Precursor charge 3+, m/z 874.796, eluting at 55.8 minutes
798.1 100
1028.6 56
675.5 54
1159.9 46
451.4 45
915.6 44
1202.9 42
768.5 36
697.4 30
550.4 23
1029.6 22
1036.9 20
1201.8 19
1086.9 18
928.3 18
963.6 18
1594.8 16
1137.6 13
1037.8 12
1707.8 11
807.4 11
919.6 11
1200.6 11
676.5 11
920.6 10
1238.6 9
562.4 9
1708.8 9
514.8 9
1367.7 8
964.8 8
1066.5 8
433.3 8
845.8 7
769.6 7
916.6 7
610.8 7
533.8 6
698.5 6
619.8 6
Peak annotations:
* 451.4 = y1
* 550.4 = y2
* 915.6 = y5
* 1028.6 = y6
* 514.8 = y6^2
* 562.4 = b2
* 675.5 = b3
* 919.6 = b5
* 1066.5 = b6
* 533.8 = b6^2
* 1137.6 = b7
* 1238.6 = b8
* 1367.7 = b9
* 1594.8 = b11
* 798.1 = b11^2
* 1707.8 = b12
* 1036.9 = b15^2
* 610.8 = b8-18^2
* 1086.9 = b16^2 or y16-18^2
* 676.5 = b3 M+1
* 916.6 = y5 M+1
* 1029.6 = y6 M+1
* 1708.8 = b12 M+1
Assignment: [iTRAQ8plex]-QELPFM[Oxidation]ATENIIM[Dioxidation]AMVK[iTRAQ8plex] - tentative, 55%; else [iTRAQ8plex]-QELPFM[Oxidation]ATENIIMAM[Dioxidation]VK[iTRAQ8plex] - speculative, 30%; else [iTRAQ8plex]-QELP[Oxidation]FMATENIIMAM[Dioxidation]VK[iTRAQ8plex] - speculative, 5%
Positional isomers that this scan does not fully resolve.
Protein match: Adenylosuccinate lyase (Adsl, A6HSY1); Residues: 375-391; Neutral mass: 2621.366 Da

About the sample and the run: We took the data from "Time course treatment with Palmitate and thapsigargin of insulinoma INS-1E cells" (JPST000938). Source species: Rattus rattus. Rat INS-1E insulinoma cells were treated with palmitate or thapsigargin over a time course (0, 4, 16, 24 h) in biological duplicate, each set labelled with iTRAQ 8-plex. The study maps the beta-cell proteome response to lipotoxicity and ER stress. Conditions of this sample: material: INS-1E insulinoma cells; strain: INS-1E. Digested with trypsin. Run on LTQ Orbitrap Velos, fragmented with CID. Fragments were measured at unit resolution, so match them within 0.5 m/z.